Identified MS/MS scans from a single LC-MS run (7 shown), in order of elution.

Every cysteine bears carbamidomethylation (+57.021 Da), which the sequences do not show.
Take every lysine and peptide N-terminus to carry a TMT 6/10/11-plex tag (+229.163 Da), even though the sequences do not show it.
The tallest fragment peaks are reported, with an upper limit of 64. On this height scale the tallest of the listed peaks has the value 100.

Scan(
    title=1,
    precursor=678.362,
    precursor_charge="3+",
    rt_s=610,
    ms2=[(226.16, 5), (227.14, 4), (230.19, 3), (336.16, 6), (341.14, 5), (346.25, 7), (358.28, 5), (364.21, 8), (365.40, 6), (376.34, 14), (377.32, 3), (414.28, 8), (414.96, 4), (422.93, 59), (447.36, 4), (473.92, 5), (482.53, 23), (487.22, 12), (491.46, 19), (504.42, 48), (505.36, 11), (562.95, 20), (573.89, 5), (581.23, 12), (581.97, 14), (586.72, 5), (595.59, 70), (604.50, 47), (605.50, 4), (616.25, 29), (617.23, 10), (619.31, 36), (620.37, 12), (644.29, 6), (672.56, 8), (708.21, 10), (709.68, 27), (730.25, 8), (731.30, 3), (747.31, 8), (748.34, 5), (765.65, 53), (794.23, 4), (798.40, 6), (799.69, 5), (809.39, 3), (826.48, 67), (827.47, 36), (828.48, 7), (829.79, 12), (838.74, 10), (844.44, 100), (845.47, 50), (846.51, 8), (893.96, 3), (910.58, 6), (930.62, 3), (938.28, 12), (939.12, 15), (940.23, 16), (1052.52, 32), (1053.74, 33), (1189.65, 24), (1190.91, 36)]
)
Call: QEEPLPEHPQDGAK (prob. 99%)
Assignments: y1 376.34, y2 447.36, y3 504.42, y4 619.31, y5 747.31, y6 844.44, y6^2+ 422.93, y7^2+ 491.46, y9^2+ 604.50, y11^2+ 709.68, y13^2+ 838.74, b2 487.22, b3 616.25, b5 826.48, b7 1052.52, b8 1189.65, b8^2+ 595.59, b10^2+ 708.21, b11^2+ 765.65, b5-NH3 809.39, a5 798.40, y1 M+1 377.32, y3 M+1 505.36, b3 M+1 617.23, y4 M+1 620.37, b5 M+1 827.47, y6 M+1 845.47

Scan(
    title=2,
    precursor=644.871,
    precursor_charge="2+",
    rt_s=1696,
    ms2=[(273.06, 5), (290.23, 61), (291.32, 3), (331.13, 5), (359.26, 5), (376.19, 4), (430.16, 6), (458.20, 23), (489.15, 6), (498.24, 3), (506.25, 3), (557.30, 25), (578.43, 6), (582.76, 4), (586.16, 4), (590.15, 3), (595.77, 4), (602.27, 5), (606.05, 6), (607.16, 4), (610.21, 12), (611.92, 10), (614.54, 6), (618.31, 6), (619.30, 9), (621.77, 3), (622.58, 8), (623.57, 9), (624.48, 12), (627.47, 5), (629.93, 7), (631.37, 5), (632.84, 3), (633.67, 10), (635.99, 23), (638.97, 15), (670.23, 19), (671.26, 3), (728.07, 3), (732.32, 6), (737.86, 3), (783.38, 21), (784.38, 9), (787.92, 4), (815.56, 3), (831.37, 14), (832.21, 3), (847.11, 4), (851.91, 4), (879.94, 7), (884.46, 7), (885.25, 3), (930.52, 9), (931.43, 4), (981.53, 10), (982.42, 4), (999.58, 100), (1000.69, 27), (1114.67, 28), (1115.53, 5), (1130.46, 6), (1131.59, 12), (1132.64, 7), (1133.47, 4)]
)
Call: EVVLLTDDR (prob. 99%)
Assignments: y2 290.23, y4 506.25, y5 619.30, y6 732.32, y7 831.37, y8 930.52, b1 359.26, b2 458.20, b3 557.30, b5 783.38, b6 884.46, b7 999.58, b8 1114.67, y2-NH3 273.06, y4-NH3 489.15, y5-NH3 602.27, b7-H2O 981.53, a1 331.13, a2 430.16, parent-H2O^2+ 635.99, b5 M+1 784.38, y7 M+1 832.21, y8 M+1 931.43, b7-H2O M+1 982.42, b7 M+1 1000.69, b8 M+1 1115.53

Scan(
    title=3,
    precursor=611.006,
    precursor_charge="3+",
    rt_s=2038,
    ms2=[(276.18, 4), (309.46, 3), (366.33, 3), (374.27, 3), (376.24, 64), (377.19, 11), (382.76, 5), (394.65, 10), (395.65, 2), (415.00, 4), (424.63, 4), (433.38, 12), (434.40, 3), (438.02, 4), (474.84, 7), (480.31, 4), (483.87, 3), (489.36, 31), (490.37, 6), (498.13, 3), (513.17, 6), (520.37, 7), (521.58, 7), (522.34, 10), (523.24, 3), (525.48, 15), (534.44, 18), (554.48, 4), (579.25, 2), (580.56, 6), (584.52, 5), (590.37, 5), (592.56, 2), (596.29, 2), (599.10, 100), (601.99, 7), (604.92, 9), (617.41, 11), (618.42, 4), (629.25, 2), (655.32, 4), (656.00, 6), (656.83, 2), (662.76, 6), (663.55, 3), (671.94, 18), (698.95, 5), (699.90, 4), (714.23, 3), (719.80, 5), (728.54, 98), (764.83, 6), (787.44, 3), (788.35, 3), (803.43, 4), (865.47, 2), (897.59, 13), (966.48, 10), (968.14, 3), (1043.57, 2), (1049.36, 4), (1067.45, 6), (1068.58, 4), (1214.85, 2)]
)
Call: EQQSTYTFQLK (prob. 99%)
Assignments: y1 376.24, y2 489.36, y3 617.41, y4^2+ 382.76, y5 865.47, y5^2+ 433.38, b5 803.43, b6 966.48, b6^2+ 483.87, b7 1067.45, b7^2+ 534.44, b9^2+ 671.94, b10^2+ 728.54, b7-H2O^2+ 525.48, b8-H2O^2+ 599.10, parent-H2O^3+ 604.92, y1 M+1 377.19, y2 M+1 490.37, y3 M+1 618.42, b7 M+1 1068.58

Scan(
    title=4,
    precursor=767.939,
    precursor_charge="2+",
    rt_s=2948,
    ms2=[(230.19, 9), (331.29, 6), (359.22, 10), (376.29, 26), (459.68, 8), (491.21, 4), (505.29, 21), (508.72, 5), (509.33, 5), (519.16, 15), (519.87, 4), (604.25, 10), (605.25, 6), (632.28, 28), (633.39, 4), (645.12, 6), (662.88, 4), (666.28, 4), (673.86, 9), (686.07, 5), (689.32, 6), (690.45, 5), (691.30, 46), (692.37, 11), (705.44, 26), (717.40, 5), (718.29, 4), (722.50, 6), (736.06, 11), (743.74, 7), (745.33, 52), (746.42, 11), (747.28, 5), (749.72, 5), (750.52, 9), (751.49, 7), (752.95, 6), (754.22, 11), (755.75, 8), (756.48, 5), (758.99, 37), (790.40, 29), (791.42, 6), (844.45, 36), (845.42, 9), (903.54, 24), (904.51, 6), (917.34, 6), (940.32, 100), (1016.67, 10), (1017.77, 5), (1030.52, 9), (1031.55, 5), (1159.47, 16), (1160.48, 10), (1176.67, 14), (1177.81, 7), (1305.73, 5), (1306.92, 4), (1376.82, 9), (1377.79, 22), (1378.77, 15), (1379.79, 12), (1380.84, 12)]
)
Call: ECIIVWEK (prob. 99%)
Assignments: y1 376.29, y2 505.29, y3 691.30, y4 790.40, y5 903.54, y6 1016.67, y6^2+ 508.72, y7 1176.67, b1 359.22, b2 519.16, b3 632.28, b4 745.33, b5 844.45, b6 1030.52, a1 331.29, a2 491.21, a3 604.25, a4 717.40, parent-H2O^2+ 758.99, b3 M+1 633.39, y3 M+1 692.37, b4 M+1 746.42, y4 M+1 791.42, b5 M+1 845.42, y5 M+1 904.51, y6 M+1 1017.77, b6 M+1 1031.55, y7 M+1 1177.81

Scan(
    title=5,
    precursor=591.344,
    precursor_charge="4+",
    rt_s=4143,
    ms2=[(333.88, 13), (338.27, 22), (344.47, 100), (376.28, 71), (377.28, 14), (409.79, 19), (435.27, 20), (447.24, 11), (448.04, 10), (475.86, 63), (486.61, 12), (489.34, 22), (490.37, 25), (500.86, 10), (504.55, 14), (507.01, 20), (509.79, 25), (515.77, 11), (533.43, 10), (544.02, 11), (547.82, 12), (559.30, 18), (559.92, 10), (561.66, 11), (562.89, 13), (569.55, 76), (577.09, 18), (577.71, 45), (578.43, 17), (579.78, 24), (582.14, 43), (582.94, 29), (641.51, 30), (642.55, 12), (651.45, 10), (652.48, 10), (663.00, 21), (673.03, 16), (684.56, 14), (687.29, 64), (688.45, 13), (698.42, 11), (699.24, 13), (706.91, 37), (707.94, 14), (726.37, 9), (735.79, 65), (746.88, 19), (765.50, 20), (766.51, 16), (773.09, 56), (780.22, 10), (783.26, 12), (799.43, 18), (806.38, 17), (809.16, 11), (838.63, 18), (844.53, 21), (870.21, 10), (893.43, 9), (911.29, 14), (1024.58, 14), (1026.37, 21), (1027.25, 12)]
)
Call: IILPVQGPEPAAEMPDVK (prob. 90%)
Assignments: y1 376.28, y4 687.29, y4^2+ 344.47, y11^2+ 706.91, y12^2+ 735.79, y13^2+ 799.43, b3 569.55, b5 765.50, b11^2+ 673.03, b13^2+ 773.09, b14^2+ 838.63, y1 M+1 377.28, y4 M+1 688.45

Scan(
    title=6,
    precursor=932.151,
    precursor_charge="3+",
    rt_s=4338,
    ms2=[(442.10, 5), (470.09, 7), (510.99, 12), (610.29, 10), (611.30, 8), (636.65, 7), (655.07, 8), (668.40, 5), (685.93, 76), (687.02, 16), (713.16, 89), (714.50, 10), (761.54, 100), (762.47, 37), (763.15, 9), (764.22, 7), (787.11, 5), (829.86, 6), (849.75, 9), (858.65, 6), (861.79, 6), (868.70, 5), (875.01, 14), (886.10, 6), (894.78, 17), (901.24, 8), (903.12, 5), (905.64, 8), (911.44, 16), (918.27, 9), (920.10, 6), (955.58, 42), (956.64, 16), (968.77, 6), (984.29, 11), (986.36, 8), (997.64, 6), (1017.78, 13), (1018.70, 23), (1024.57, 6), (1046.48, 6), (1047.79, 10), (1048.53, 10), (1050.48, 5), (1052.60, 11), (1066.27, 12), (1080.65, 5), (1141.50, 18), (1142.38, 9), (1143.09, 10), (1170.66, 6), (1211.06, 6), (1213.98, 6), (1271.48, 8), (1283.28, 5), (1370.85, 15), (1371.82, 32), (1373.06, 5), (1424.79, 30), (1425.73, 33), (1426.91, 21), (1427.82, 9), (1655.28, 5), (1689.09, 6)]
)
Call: SMSLIPTSPQVPGEWPSPEELGAR (prob. 90%)
Assignments: y9 955.58, y10 1141.50, y13 1424.79, y13^2+ 713.16, y16^2+ 875.01, y19^2+ 1017.78, b5 761.54, b11 1370.85, b11^2+ 685.93, b13^2+ 763.15, a8 1018.70, y9 M+1 956.64, y10 M+1 1142.38, y13 M+1 1425.73

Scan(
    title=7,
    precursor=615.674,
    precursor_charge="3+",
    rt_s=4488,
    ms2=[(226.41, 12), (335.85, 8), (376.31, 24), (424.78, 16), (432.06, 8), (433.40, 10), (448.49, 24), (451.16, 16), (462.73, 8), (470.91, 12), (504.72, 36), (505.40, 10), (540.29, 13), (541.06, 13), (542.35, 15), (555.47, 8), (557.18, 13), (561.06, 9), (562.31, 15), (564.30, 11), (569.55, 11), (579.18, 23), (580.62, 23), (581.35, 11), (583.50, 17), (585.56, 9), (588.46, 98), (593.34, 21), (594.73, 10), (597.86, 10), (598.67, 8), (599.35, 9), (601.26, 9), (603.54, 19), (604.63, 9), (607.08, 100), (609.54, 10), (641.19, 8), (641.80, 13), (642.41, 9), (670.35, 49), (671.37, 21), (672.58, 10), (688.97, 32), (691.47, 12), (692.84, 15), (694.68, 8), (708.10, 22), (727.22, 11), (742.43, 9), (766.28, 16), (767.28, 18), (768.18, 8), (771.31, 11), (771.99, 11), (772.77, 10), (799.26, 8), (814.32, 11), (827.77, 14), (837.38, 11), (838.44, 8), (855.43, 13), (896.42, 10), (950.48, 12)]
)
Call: NVNIPQLADSLFER (prob. 99%)
Assignments: y3 451.16, y4 564.30, y6 766.28, y7 837.38, y8 950.48, y10^2+ 588.46, b3 557.18, b4 670.35, b5 767.28, b7^2+ 504.72, b9^2+ 597.86, b10^2+ 641.19, b12^2+ 771.31, b11-H2O^2+ 688.97, b4 M+1 671.37, b5 M+1 768.18

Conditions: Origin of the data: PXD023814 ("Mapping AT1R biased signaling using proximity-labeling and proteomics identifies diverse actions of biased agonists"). Organism of origin: Homo sapiens. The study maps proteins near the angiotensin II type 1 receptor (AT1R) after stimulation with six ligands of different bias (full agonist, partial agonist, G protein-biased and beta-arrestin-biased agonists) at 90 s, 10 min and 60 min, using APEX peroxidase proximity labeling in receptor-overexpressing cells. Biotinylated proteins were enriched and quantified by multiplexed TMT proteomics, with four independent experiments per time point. Sample conditions: material: cells (streptavidin-enriched proximity-labeled proteins); genotype: doxycycline-inducible AT1R-APEX overexpression; extract: biotin-streptavidin enrichment; method: TMT multiplexed labeling, Orbitrap. Protease: trypsin. MS/MS fragmentation: CID. Low-resolution MS/MS; allow 0.5 m/z on fragment masses.